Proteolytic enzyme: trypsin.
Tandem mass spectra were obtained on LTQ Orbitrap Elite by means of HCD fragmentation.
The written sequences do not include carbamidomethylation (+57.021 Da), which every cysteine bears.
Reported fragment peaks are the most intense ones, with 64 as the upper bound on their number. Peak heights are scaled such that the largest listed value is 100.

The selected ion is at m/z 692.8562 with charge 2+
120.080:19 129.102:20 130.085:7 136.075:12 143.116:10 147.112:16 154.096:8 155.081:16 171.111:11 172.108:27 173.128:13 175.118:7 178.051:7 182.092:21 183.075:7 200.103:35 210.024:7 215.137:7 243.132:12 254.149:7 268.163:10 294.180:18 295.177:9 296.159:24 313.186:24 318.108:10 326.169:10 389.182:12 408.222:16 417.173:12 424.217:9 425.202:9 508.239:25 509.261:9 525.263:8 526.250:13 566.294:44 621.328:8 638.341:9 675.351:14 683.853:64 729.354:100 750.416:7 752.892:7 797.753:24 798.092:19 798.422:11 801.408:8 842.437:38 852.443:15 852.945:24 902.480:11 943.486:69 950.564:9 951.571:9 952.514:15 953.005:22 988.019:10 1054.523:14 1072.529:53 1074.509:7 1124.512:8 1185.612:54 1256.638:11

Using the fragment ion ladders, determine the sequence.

The 2+ precursor at m/z 692.8562 corresponds to a neutral mass of 1383.698 Da.

y-ion series, C-terminus onward, starting at 19.018 (water plus a proton):
y1 147.112: +128.094 = K
y2 294.180: +147.068 = F
y3 408.222: +114.042 = N
y5 566.294: +158.072 = perhaps A + S, or G + T (order unknown)
y6 729.354: +163.060 = Y
y7 842.437: +113.083 = L/I
y8 943.486: +101.049 = T
y9 1072.529: +129.043 = E
y10 1185.612: +113.083 = L/I
y11 1256.638: +71.026 = A
Step from the final y ion to the whole peptide (MH+): 128.07 = Q

b series, N-terminal residue first, counted from a proton (1.007):
b2 200.103: +199.096 = perhaps A + Q (order unknown)
b3 313.186: +113.083 = L/I

From these steps alone: QALETLY(158.072 Da)NFK. Leu and Ile weigh the same, so both are written L.

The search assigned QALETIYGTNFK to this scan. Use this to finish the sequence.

Gap 158.072 -> GT (158.069)
Peptide mass: 1383.703 Da (calculated).

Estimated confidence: firm
Peak assignments:
120.080  F immonium
129.102  y(1)-H2O+
130.085  y(1)-NH3+
136.075  Y immonium
147.112  y(1)+
172.108  a(2)+
182.092  b(2)-H2O+
183.075  b(2)-NH3+
200.103  b(2)+
215.137  internal-TI
243.132  internal-LE
294.180  y(2)+
295.177  b(3)-H2O+
296.159  b(3)-NH3+
313.186  b(3)+
408.222  y(3)+
424.217  b(4)-H2O+
425.202  b(4)-NH3+
525.263  b(5)-H2O+
526.250  b(5)-NH3+
566.294  y(5)+
683.853  prec-H2O++
729.354  y(6)+
801.408  b(7)-H2O+
842.437  y(7)+
943.486  y(8)+
1054.523  y(9)-H2O+
1072.529  y(9)+
1074.509  b(10)-NH3+
1185.612  y(10)+
1256.638  y(11)+